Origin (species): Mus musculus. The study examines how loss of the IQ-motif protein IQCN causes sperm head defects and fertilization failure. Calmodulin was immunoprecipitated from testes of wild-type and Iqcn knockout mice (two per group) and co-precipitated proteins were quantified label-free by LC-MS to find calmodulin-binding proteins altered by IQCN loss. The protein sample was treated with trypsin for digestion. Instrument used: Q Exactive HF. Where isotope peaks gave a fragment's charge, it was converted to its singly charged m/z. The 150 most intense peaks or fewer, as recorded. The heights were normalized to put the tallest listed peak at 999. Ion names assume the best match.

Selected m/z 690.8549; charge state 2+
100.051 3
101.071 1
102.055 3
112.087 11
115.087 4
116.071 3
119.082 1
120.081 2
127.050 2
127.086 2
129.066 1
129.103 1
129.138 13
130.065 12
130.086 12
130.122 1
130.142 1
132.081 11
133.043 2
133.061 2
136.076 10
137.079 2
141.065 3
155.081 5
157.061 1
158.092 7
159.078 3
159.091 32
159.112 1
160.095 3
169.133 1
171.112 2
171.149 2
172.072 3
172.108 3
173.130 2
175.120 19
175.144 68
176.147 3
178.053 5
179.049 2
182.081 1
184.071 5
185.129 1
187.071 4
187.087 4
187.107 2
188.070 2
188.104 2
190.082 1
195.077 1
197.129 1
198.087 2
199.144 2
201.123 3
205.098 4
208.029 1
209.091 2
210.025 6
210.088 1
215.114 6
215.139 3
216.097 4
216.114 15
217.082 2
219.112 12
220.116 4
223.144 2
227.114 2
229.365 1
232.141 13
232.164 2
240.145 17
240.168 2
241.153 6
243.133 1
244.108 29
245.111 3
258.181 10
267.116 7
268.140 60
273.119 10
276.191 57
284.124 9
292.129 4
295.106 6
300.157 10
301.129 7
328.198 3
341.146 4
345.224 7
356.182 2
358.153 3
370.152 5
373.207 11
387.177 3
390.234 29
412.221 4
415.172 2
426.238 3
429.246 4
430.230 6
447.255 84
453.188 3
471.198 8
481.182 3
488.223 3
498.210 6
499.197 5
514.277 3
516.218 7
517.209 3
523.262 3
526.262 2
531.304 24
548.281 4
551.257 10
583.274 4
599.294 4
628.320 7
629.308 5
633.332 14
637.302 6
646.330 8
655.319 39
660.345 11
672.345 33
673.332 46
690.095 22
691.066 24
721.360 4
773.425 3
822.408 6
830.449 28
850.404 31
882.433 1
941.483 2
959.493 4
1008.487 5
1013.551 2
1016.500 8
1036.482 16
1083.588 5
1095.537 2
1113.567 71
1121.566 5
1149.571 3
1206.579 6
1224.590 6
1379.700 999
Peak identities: 175.120 = y1; 232.141 = y2; 345.224 = y3; 531.304 = y4; 660.345 = y5; 773.425 = y6; 721.360 = b7; 850.404 = b8; 1036.482 = b9; 1149.571 = b10; 1206.579 = b11; 158.092 = y1-NH3; 215.114 = y2-NH3; 328.198 = y3-NH3; 514.277 = y4-NH3; 822.408 = a8; 1008.487 = a9; 1121.566 = a10; 101.071 = imm(Q); 102.055 = imm(E); 112.087 = imm(R-NH3); 159.091 = imm(W); 160.095 = imm(W) M+1
Match: (-17.03)-QSHGKSLEWIGR
Probability correct: 90%
Also possible: none
Modified residues: cyclisation to pyroglutamate on the N-terminus; Formula: C61H93N19O18; Calculated mass: 1379.6946 Da; Error: +0.5 ppm; Explained intensity: 10%; Bonds covered: 6 of 11; Residues whose order the peaks leave open: Q1-S6